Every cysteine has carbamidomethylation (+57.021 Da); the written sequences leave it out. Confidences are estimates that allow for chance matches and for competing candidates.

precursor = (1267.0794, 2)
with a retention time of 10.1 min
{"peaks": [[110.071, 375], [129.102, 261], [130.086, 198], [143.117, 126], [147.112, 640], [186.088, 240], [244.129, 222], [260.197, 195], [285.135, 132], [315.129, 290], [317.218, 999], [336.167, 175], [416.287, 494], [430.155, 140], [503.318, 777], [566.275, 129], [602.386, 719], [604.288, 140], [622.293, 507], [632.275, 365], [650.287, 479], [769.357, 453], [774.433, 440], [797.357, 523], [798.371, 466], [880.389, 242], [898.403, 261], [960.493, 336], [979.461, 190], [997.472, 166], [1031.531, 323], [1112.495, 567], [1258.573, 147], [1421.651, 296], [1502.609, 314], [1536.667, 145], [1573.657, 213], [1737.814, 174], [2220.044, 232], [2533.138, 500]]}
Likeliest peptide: ANEPTHFTVDCTEAGEGDVSVGIK
Estimated confidence: near certain
PTMs: only the fixed ones
Formula: C106H165N29O41S
Precursor error: +0.2 ppm
Order not fixed by the main ion series: A1-N2, P4-H6, C11-E13, G15-E16, G17-D18
Annotation:
y1: 147.112
y2: 260.197
y3: 317.218
y4: 416.287
y5: 503.318
y6: 602.386
y8: 774.433
y10: 960.493
y11: 1031.531
y14: 1421.651
y15: 1536.667
b2: 186.088
b3: 315.129
b6: 650.287
b7: 797.357
b8: 898.403
b9: 997.472
b10: 1112.495
b13: 1502.609
b14: 1573.657
y1-18: 129.102
y1-17: 130.086
b6-18: 632.275
b8-18: 880.389
b9-18: 979.461
a6: 622.293
a7: 769.357
prec-17^2+: 1258.573
prec: 2533.138
internal SVG: 244.129
internal HF: 285.135
internal PTH: 336.167
immonium H: 110.071

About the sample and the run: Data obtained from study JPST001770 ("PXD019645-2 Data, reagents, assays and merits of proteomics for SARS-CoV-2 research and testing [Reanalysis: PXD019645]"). Digestion protease: trypsin. The instrument used was Orbitrap Fusion Lumos.